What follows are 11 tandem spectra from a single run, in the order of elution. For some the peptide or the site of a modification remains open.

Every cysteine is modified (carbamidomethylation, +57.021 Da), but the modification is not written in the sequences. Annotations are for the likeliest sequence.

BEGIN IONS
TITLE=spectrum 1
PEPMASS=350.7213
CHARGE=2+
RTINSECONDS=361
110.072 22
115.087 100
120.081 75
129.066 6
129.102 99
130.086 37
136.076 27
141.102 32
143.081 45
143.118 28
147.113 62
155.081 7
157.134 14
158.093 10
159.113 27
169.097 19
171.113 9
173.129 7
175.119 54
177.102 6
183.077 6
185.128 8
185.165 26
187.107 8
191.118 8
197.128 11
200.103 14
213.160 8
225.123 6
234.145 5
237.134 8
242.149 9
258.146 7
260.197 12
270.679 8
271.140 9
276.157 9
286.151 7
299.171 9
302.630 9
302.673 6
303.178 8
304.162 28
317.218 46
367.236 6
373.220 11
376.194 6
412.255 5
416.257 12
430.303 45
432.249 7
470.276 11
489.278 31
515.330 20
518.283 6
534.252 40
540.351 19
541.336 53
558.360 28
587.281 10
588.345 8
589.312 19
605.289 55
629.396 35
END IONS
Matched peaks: {"147.11": "y1 +K", "260.20": "y2 +L", "317.22": "y3 +G", "430.30": "y4 +L", "558.36": "y5 +Q", "629.40": "y6 +A", "143.08": "b2 +AA", "271.14": "b3 +Q", "129.10": "y1-H2O", "130.09": "y1-NH3", "541.34": "y5-NH3", "115.09": "a2", "299.17": "int QLG", "412.26": "int QLGL"}
Candidates: {"AAQLGLK": "95%"}
Modified residues: none | Elemental formula: C31H57N9O9 | Explained intensity: 42%

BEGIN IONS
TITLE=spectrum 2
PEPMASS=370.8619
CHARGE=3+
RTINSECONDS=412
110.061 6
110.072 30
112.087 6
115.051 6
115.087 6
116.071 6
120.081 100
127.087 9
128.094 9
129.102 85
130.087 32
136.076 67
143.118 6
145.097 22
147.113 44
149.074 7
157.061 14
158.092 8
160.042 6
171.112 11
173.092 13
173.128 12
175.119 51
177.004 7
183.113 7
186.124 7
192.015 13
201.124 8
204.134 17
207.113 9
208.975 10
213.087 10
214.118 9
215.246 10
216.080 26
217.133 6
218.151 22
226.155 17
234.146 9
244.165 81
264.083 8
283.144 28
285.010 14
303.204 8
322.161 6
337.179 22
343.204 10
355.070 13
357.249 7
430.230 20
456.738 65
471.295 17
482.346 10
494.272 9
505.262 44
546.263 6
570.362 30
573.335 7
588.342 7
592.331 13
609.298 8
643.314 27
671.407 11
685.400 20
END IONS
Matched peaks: {"175.12": "y1 +R", "494.27": "y4 +GYV", "609.30": "y5 +D", "456.74": "y7²⁺ +FR", "505.26": "y8²⁺ +P", "337.18": "y8³⁺", "158.09": "y1-NH3", "171.11": "a2", "112.09": "immonium R-NH3", "120.08": "immonium F", "136.08": "immonium Y"}
Candidates: {"TPFRDGYVR": "85%"}
Modified residues: none | Elemental formula: C50H75N15O14 | Explained intensity: 32%

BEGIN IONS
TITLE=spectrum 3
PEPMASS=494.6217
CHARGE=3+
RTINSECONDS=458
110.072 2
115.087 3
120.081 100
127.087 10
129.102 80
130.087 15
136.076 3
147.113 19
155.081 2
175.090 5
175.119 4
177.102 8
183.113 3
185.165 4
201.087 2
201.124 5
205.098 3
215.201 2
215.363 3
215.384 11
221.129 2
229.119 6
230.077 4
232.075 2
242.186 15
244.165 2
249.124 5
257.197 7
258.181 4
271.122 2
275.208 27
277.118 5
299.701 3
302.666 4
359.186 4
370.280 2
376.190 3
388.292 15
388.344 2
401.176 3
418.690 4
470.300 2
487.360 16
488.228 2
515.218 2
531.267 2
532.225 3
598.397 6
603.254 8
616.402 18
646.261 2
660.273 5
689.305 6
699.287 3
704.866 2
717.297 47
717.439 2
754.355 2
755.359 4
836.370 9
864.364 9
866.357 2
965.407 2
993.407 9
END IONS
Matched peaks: no assignments
Candidates: none found

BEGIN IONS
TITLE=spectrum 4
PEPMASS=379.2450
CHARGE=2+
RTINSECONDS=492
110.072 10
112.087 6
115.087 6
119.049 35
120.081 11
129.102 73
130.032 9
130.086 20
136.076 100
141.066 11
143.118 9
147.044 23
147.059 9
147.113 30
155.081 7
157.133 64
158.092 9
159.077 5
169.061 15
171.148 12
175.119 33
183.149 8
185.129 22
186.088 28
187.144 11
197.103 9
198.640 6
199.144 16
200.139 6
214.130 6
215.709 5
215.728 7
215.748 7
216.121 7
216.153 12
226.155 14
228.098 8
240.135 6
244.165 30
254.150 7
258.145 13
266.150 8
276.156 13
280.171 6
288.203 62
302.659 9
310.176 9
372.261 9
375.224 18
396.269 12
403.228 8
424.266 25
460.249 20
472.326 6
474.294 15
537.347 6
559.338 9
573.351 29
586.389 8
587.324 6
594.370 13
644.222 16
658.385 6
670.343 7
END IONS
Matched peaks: {"147.11": "y1 +K", "276.16": "y2 +E", "375.22": "y3 +V", "474.29": "y4 +V", "185.13": "b2 +AL", "129.10": "y1-H2O", "130.09": "y1-NH3", "258.15": "y2-H2O", "157.13": "a2"}
Candidates: {"ALVVVEK": "85%"}
Modified residues: none | Elemental formula: C35H64N8O10 | Explained intensity: 26%

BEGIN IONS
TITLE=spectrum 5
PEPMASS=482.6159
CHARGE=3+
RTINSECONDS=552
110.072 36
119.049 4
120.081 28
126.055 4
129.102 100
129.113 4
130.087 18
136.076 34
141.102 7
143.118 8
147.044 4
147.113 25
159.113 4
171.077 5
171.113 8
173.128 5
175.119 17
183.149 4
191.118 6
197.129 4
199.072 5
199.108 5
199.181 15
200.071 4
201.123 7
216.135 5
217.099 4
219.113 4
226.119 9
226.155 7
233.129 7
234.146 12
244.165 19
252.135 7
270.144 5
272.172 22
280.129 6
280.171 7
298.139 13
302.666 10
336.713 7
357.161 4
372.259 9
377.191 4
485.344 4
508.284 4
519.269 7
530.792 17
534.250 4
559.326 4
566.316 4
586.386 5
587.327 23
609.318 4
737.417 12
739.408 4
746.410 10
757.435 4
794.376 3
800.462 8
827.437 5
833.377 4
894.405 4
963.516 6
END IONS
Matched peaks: no assignments
Candidates: unassigned

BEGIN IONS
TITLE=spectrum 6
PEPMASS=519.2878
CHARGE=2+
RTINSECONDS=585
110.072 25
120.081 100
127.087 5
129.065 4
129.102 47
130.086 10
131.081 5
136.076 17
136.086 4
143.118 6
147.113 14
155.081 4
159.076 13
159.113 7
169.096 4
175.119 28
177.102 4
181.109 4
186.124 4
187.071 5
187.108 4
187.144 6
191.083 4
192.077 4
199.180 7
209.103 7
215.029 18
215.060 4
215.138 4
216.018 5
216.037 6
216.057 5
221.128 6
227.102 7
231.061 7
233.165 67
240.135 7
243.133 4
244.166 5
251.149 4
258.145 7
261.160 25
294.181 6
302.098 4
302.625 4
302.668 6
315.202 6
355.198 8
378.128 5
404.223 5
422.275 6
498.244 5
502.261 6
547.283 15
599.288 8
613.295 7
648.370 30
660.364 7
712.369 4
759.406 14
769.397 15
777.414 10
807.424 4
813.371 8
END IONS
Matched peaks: {"147.11": "y1 +K", "294.18": "y2 +F", "422.28": "y3 +K", "648.37": "y5 +PE", "777.41": "y6 +E", "261.16": "b2 +FL", "129.10": "y1-H2O", "130.09": "y1-NH3", "759.41": "y6-H2O", "233.17": "a2", "355.20": "int PEK", "120.08": "immonium F"}
Candidates: {"FLEPEKFK": "80%"}
Probable co-eluting peptide: TGEDADSLGLTGHER (3+), giving b2 159.08, y1 175.12, y4 498.24, y5 599.29, y6 712.37, y7 769.40

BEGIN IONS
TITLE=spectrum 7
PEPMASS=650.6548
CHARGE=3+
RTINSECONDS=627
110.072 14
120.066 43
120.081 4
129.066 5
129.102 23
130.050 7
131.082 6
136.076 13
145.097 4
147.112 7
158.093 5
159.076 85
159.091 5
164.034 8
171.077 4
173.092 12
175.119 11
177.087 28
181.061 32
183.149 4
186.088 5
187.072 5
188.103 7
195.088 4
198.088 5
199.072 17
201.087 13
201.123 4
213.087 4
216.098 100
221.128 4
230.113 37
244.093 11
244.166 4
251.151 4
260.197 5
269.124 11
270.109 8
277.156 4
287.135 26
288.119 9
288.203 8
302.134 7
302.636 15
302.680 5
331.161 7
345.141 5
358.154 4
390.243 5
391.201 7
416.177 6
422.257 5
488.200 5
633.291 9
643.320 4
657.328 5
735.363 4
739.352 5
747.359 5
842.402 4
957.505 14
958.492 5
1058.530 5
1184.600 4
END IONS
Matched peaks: no assignments
Candidates: no reliable match

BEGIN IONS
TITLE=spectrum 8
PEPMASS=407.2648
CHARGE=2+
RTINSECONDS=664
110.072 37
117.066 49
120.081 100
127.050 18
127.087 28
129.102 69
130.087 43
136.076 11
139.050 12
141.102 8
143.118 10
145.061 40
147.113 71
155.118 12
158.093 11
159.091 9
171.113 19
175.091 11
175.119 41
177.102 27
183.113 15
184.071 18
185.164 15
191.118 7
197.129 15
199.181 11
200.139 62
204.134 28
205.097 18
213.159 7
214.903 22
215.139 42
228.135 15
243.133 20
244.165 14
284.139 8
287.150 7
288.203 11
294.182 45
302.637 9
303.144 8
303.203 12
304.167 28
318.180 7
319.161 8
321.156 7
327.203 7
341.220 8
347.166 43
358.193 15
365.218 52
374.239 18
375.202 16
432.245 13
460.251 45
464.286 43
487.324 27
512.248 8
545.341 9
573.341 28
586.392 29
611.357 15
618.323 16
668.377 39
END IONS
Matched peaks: {"147.11": "y1 +K", "303.20": "y3 +GV", "374.24": "y4 +A", "487.32": "y5 +L", "244.17": "y5²⁺", "586.39": "y6 +V", "228.14": "b2 +NL", "327.20": "b3 +V", "129.10": "y1-H2O", "130.09": "y1-NH3", "200.14": "a2"}
Candidates: {"NLVLAGVK": "75%"}

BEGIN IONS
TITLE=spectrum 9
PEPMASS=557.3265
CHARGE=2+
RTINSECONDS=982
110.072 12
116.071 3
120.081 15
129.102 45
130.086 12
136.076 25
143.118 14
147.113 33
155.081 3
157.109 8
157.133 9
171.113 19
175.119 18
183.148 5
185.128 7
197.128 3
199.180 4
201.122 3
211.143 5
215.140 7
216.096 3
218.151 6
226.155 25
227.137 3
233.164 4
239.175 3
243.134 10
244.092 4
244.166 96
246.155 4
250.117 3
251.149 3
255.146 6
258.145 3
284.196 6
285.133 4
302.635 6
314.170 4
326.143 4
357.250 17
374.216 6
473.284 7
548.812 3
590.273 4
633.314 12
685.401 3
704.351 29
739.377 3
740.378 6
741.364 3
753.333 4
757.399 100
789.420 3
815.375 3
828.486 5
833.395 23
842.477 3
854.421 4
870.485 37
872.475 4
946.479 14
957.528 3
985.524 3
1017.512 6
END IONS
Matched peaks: {"147.11": "y1 +K", "244.17": "y2 +P", "357.25": "y3 +L", "757.40": "b7", "870.49": "b8 +L", "129.10": "y1-H2O", "130.09": "y1-NH3", "226.16": "y2-H2O", "227.14": "y2-NH3", "842.48": "y8-H2O", "740.38": "b7-NH3", "548.81": "parent-NH3²⁺", "183.15": "int PL-CO", "211.14": "int PL", "244.09": "int GAD", "120.08": "immonium F"}
Candidates: {"RPLFGADLPK": "85%"}
Modified residues: none | Elemental formula: C52H84N14O13 | Explained intensity: 54%

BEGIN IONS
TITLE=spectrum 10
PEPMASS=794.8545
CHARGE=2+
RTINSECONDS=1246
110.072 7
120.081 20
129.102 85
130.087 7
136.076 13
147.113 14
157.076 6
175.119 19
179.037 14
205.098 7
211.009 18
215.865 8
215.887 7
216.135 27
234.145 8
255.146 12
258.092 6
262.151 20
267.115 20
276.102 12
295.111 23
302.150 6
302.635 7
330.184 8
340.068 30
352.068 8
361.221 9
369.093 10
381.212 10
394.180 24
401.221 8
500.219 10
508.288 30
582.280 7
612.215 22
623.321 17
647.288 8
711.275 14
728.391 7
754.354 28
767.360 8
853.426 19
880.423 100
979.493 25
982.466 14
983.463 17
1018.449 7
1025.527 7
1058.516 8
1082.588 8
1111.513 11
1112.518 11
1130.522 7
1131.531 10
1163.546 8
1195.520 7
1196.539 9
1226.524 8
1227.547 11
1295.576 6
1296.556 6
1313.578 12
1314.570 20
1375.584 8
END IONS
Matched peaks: no assignments
Candidates: no confident match
Seems to contain ions of: AGM[+15.9949]SDEEVMDFVSR (2+), giving y1 175.12, y2 262.15, b3 276.10, y3 361.22, y4 508.29, y6 754.35, y7 853.43, y8 982.47, y9 1111.51

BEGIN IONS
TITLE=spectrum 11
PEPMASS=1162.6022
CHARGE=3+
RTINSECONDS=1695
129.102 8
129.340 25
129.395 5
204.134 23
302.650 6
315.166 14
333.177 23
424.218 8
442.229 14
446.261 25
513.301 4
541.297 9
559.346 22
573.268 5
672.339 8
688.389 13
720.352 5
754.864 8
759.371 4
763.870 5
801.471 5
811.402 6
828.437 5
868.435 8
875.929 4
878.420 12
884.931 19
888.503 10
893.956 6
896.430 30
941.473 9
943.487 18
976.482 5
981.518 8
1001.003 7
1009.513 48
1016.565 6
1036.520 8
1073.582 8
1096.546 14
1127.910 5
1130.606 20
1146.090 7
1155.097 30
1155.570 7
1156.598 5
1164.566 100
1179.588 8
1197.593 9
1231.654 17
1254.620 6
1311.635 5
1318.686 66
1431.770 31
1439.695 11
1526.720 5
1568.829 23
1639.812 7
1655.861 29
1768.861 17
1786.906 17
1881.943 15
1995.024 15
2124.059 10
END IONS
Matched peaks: {"976.48": "y8", "541.30": "b10²⁺", "759.37": "y6-NH3", "1786.91": "y16-NH3", "893.96": "y16-NH3²⁺", "1197.59": "b24-NH3²⁺", "1156.60": "parent-H2O³⁺"}
Candidates: {"SWDGPKPISIVGSTGSIGTQTLDIVAENPDKFR": "60%", "DDITSSPWVSHLGQVIKGPNGLSSTFTASRNGR via the M+1 peak": "10%"}
The fragments do not clearly separate these candidates.

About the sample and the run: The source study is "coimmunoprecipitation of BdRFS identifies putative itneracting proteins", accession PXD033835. The sample is from Brachypodium distachyon. The sample: material: leaf; health: healthy; extract: co-immunoprecipitation eluate, in-gel trypsin digest. Proteolysis was carried out with trypsin. Instrument used: Q Exactive HF. Fragmentation used: HCD.